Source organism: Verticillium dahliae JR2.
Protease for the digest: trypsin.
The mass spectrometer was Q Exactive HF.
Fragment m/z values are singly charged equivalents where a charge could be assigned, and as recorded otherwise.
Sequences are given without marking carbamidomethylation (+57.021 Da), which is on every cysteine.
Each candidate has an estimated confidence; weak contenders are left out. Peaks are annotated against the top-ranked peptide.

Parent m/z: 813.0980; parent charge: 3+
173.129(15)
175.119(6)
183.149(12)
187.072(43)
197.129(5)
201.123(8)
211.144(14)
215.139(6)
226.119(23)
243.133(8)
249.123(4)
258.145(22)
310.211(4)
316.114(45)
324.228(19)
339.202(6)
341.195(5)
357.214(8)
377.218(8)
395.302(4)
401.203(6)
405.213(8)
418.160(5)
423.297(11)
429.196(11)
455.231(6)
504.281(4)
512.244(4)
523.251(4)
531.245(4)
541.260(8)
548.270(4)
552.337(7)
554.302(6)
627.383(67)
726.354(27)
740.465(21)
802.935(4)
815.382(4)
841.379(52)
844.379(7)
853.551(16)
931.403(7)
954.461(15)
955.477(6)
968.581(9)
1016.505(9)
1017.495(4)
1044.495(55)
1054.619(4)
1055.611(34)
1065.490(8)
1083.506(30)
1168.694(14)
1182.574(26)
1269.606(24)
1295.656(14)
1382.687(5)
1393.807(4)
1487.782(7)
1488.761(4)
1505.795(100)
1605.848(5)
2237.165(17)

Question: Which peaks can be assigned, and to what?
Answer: 175.12 [y1] | 627.38 [y5] | 740.47 [y6] | 853.55 [y7] | 968.58 [y8] | 1055.61 [y9] | 1168.69 [y10] | 1393.81 [y12] | 2237.17 [y19] | 201.12 [b2] | 531.25 [b5] | 931.40 [b8] | 1044.50 [b9] | 1269.61 [b11] | 1382.69 [b12] | 726.35 [b13-H2O^2] | 173.13 [a2] | 1016.51 [a9] | 324.23 [int LLP] | 339.20 [int LPQ] | 541.26 [int PQISN(deam)]

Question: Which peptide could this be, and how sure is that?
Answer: SLSDQDRELPQISN(deam)LLPLLER (90%)
Likely interfering peptide: GEELFTGVVPILVELDGDVNGHK (3+, m/z 813.09): 187.07 [b2] | 316.11 [b3] | 341.20 [y3] | 429.20 [b4] | 554.30 [y5] | 841.38 [y8] | 954.46 [y9] | 1083.51 [y10] | 1182.57 [y11] | 1295.66 [y12] | 1505.80 [y14]